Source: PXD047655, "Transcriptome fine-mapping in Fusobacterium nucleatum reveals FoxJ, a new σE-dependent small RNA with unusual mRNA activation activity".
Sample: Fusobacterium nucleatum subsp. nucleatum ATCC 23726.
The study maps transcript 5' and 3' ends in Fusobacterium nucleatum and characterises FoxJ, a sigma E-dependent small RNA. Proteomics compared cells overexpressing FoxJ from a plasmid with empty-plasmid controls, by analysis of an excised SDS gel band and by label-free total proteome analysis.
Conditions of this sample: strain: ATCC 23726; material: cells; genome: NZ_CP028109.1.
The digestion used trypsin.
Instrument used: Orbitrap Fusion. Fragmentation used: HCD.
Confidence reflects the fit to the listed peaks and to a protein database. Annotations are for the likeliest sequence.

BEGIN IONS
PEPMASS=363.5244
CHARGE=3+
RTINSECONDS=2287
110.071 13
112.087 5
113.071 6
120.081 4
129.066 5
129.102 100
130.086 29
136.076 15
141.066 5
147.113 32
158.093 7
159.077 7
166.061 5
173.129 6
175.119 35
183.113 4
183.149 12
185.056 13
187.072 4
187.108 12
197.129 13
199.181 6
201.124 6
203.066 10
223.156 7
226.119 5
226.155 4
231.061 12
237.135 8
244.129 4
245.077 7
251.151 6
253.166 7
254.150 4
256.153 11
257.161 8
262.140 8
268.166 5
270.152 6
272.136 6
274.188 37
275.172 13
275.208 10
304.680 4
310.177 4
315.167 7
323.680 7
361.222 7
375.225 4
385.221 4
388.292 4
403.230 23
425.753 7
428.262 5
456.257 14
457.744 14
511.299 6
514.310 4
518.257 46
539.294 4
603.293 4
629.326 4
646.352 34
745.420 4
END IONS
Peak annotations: y1 at 175.119, y2 at 274.188, y3 at 403.230, y4 at 518.257, y5 at 646.352, y5++ at 323.680, y6 at 745.420, y1-NH3 at 158.093, y2-NH3 at 257.161, y3-H2O at 385.221, y5-NH3 at 629.326, y5-NH3++ at 315.167, a2 at 201.124, R-NH3 immonium at 112.087
Assignment: IDDVKDEVR, confident, 99%
Intensity explained: 31% | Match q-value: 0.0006 | Species: Fusobacterium nucleatum | Observed mass: 1087.551 Da